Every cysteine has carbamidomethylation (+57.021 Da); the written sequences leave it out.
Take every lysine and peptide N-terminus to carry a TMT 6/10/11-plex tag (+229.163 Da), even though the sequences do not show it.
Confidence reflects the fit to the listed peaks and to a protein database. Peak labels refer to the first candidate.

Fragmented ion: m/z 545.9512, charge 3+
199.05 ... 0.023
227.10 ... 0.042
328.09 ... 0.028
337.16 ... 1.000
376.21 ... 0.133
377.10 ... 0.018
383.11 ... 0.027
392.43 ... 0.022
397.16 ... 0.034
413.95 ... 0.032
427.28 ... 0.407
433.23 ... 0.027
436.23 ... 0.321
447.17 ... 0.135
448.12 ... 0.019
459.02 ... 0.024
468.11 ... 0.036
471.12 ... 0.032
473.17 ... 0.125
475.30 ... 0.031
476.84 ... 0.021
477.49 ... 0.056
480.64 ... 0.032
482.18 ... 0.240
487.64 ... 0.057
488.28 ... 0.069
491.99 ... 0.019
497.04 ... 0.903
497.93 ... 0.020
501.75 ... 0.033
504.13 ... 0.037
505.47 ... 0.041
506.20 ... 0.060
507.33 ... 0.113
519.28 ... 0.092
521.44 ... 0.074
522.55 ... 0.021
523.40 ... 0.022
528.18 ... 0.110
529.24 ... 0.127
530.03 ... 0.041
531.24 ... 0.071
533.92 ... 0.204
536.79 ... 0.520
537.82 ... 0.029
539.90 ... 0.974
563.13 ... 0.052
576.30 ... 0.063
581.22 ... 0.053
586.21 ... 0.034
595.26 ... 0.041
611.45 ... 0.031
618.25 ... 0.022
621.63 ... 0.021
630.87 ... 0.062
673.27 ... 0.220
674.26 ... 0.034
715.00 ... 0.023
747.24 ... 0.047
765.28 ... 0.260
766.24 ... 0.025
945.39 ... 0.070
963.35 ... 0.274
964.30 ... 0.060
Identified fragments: 376.21 -> y_1 | 447.17 -> y_2 | 576.30 -> y_3 | 673.27 -> y_4 | 337.16 -> y_4²⁺ | 436.23 -> y_6²⁺ | 528.18 -> y_8²⁺ | 397.16 -> b_1 | 581.22 -> b_3 | 765.28 -> b_5 | 963.35 -> b_7 | 595.26 -> b_9²⁺ | 630.87 -> b_10²⁺ | 427.28 -> y_6-H2O²⁺ | 519.28 -> y_8-H2O²⁺ | 747.24 -> b_5-H2O | 945.39 -> b_7-H2O | 433.23 -> b_7-H3PO4²⁺ | 473.17 -> b_7-H2O²⁺ | 482.18 -> b_7²⁺ or b_8-H3PO4²⁺ | 539.90 -> p-H2O³⁺ | 377.10 -> y_1 isotope | 448.12 -> y_2 isotope | 674.26 -> y_4 isotope | 766.24 -> b_5 isotope | 964.30 -> b_7 isotope
Call: S[Phospho]PSPSPTPEAK 60% or SPS[Phospho]PSPTPEAK 35%
Protein: SWI/SNF complex subunit SMARCC2 (SMARCC2, Q8TAQ2); Organism: Homo sapiens

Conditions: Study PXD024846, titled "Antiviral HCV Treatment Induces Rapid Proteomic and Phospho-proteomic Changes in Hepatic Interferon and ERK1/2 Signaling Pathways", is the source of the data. This one is from Homo sapiens. Recorded for this sample: material: liver biopsy; clinical group: chronic hepatitis C virus infection; treatment: before and after direct-acting antiviral therapy mixed in TMT plex. Measured on Orbitrap Fusion. MS2 resolution: low (0.5 m/z tolerance).